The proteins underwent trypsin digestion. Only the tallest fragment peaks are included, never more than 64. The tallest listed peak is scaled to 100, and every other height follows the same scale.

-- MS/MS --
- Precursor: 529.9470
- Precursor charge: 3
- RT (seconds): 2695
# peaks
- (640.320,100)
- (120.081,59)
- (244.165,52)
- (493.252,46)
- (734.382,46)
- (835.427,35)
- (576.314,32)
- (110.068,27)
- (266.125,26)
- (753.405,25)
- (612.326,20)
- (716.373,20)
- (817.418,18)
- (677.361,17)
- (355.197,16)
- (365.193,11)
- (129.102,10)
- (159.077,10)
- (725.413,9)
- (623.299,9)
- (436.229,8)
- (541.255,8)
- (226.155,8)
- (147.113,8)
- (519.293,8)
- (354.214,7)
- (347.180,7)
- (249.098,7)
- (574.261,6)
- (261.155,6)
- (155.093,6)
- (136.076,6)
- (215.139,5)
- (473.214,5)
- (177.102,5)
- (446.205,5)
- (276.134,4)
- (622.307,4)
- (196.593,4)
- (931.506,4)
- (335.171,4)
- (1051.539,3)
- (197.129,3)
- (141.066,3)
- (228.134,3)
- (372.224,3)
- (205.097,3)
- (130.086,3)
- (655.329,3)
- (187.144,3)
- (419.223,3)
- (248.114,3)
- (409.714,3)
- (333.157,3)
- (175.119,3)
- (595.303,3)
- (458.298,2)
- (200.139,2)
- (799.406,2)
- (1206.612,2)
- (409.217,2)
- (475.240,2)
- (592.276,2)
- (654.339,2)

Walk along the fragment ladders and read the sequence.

At charge 3+, a precursor m/z of 529.9470 gives a neutral mass of 1586.819 Da.

y series, C-terminal residue first, counted from water plus a proton (19.018):
y1 147.113: +128.095 = K
y2 244.165: +97.052 = P
y3 372.224: +128.059 = Q
y4 519.293: +147.069 = F
y5 576.314: +57.021 = G
y6 677.361: +101.047 = T
y7 734.382: +57.021 = G
y8 835.427: +101.045 = T
What remains between the final y ion and the whole peptide (MH+)? 752.40 = a gap (residues unknown)

b series, N-terminal residue first, counted from a proton (1.007):
b2 266.125: +265.118 = a gap that may be H + Q (this step gives no order)
b3 365.193: +99.068 = V
b4 436.229: +71.036 = A
b5 493.252: +57.023 = G
b6 640.320: +147.068 = F
b7 753.405: +113.085 = L/I

The steps fix [gap 265.118]VAGFLTGTGFQPK, where a mass stands for residues that they leave open. L is written for L/I.

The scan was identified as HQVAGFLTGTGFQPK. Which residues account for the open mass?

The gap of 265.118 is HQ, calculated 265.117.
Whole peptide: calculated 1586.821 Da, measured 1586.819.

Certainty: 99%
Fragment ions: y1 at 147.113 | y2 at 244.165 | y3 at 372.224 | y4 at 519.293 | y5 at 576.314 | y6 at 677.361 | y7 at 734.382 | y8 at 835.427 | y12++ at 612.326 | b2 at 266.125 | b3 at 365.193 | b4 at 436.229 | b5 at 493.252 | b6 at 640.320 | b7 at 753.405 | y1-H2O at 129.102 | y1-NH3 at 130.086 | y2-H2O at 226.155 | y3-H2O at 354.214 | y3-NH3 at 355.197 | y7-H2O at 716.373 | y8-H2O at 817.418 | y8-H2O++ at 409.217 | y12-NH3 at 1206.612 | b2-H2O at 248.114 | b2-NH3 at 249.098 | b3-H2O at 347.180 | b5-H2O at 475.240 | b6-H2O at 622.307 | b6-NH3 at 623.299 | b11-H2O at 1051.539 | a7 at 725.413 | internal-TG-H2O at 141.066 | internal-TG at 159.077 | internal-GF-CO at 177.102 | internal-LT-CO at 187.144 | internal-LT-H2O at 197.129 | internal-QV-CO at 200.139 | internal-GF at 205.097 | internal-LT at 215.139 | internal-QV at 228.134 | internal-FQ at 276.134 | internal-GFQ at 333.157 | imm F at 120.081